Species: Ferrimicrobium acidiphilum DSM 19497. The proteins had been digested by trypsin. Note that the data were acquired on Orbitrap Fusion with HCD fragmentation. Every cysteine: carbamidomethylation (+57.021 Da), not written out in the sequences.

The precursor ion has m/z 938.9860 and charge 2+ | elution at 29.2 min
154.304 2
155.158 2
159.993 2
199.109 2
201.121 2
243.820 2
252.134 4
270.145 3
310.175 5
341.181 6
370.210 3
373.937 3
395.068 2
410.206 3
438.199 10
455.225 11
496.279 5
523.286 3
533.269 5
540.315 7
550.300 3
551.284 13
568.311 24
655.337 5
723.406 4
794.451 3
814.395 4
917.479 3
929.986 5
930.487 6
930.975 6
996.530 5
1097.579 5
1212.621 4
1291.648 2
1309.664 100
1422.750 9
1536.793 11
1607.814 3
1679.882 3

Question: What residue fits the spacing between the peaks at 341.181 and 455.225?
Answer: The gap comes to 114.044. The residue that fits is asparagine (N), residue mass 114.043.

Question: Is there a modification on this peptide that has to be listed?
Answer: No, none.

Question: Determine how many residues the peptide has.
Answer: The peptide has 19 residues.

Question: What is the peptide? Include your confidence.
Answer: PTAANLPDTTTAGAVSVYK (confidence 0.99)

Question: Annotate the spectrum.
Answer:
mz,ion
199.109,b2
252.134,b3-H2O
270.145,b3
310.175,y2
341.181,b4
370.210,internal-AANL
438.199,b5-NH3
455.225,b5
496.279,y4
540.315,a6
550.300,b6-H2O
551.284,b6-NH3
568.311,b6
655.337,y13^2+
723.406,y7
794.451,y8
929.986,parent-H2O^2+
930.487,parent-NH3^2+
996.530,y10
1097.579,y11
1212.621,y12
1291.648,y13-H2O
1309.664,y13
1422.750,y14
1536.793,y15
1607.814,y16